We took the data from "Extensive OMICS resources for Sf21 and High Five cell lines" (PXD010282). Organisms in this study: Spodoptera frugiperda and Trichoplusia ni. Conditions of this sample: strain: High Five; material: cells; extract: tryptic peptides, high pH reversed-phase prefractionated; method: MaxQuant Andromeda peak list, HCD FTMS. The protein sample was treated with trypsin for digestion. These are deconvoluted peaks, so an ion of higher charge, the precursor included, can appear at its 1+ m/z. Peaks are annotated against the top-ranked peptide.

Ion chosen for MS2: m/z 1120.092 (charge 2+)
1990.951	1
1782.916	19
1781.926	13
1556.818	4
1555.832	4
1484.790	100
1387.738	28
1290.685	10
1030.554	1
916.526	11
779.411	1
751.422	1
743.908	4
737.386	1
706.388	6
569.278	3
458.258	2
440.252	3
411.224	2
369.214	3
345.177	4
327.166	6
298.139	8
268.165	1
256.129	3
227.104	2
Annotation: 227.10 (PE internal); 268.17 (b_3-18); 298.14 (APE internal); 345.18 (TATA internal); 369.21 (b_4-18); 440.25 (b_5-18); 458.26 (b_5); 706.39 (y_6); 737.39 (b_8-18); 916.53 (y_8); 1290.69 (y_11); 1387.74 (y_12); 1484.79 (y_13); 1555.83 (y_14); 1781.93 (y_16); 1782.92 (y_16 M+1)
Putative peptide: ITATAPEAPPPYNPLPYTAVR 90%
Mods: none; Chemical formula: C104H159N25O30; Intensity explained: 90%; Bond coverage: 7 of 20; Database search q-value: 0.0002; Protein match: Uncharacterized protein LOC113508294 isoform X1 (LOC113508294, A0A7E5X3N7); Location: 155-175; Protein's organism: Trichoplusia ni; Measured neutral mass: 2238.169 Da; Stretches of unproven order: I1-A5, P6-E7, P11-N13, P14-L15, P16-R21